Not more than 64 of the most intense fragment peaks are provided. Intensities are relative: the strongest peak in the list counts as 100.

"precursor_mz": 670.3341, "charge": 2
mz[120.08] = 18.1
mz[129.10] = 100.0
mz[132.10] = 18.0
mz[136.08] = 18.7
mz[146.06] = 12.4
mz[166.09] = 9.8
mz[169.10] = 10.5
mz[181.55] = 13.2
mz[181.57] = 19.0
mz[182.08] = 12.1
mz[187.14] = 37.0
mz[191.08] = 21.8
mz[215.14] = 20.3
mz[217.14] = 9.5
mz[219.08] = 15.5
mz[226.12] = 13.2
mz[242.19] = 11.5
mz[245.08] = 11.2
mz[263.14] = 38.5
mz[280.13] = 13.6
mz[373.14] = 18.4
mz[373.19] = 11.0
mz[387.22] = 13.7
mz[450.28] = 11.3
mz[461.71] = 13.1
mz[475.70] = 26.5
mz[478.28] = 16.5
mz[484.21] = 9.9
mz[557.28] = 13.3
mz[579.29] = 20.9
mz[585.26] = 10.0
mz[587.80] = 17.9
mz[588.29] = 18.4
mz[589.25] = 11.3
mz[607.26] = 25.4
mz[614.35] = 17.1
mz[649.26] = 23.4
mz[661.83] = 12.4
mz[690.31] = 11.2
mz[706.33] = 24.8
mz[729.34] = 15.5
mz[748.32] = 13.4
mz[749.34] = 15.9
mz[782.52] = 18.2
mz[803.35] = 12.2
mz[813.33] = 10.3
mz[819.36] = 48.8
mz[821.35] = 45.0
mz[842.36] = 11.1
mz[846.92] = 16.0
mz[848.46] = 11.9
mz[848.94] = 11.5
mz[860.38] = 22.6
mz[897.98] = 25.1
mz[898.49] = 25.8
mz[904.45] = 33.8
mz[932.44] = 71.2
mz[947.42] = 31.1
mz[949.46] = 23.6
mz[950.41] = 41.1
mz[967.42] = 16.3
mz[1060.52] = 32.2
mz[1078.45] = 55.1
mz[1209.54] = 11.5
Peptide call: FDRDDVALKNF (secure)
PTMs: none; Formula: C60H90N16O19; Calculated mass: 1338.6568 Da; Mass error: -2.4 ppm; Bonds covered: 6 of 10; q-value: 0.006; Protein match: Ferritin heavy chain (FTH1, P02794); Position in protein: 42-52; Stretches of unproven order: F1-D5
Interpreted peaks: imm. F = 120.08 | y1 = 166.09 | y2 = 280.13 | b10-NH3²⁺ = 579.29 | b10²⁺ = 587.80 | y10-NH3²⁺ = 588.29 | b5 = 649.26 | p-NH3²⁺ = 661.83 | b6 = 748.32 | b7 = 819.36 | y8-NH3 = 904.45 | b8 = 932.44 | b9 = 1060.52

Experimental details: The sample analysed here came from Homo sapiens. The enzyme used for digestion was chymotrypsin. The fragmentation method was HCD, and the measurements were made on Orbitrap Eclipse.